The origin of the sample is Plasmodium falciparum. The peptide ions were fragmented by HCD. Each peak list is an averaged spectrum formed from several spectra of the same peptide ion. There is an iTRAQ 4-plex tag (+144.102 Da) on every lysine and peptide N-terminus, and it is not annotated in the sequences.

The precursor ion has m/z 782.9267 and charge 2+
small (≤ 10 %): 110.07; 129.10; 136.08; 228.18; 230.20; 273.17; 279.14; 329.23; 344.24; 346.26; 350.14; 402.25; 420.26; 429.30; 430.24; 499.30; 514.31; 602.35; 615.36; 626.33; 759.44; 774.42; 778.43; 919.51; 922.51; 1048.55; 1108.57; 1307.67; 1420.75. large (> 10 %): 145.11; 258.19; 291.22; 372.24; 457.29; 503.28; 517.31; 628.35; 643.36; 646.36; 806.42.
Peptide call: LAQGEYIEPEK
ID confidence: 99%
Also possible: -
Modified residues: only the fixed ones
Order not fixed by the main ion series: none
Explained peaks:
y1	291.22
y2	420.26
y3	517.31
y4	646.36
y5	759.44
y6	922.51
y8	1108.57
y10	1307.67
b1	258.19
b2	329.23
b3	457.29
b4	514.31
b5	643.36
b6	806.42
b7	919.51
b8	1048.55
y2-H2O	402.25
y3-H2O	499.30
y4-H2O	628.35
b5-NH3	626.33
a1	230.20
a3	429.30
a5	615.36
a6	778.43
precursor-NH3(2+)	774.42
int. GEY	350.14
imm Y	136.08
cleaved tag	145.11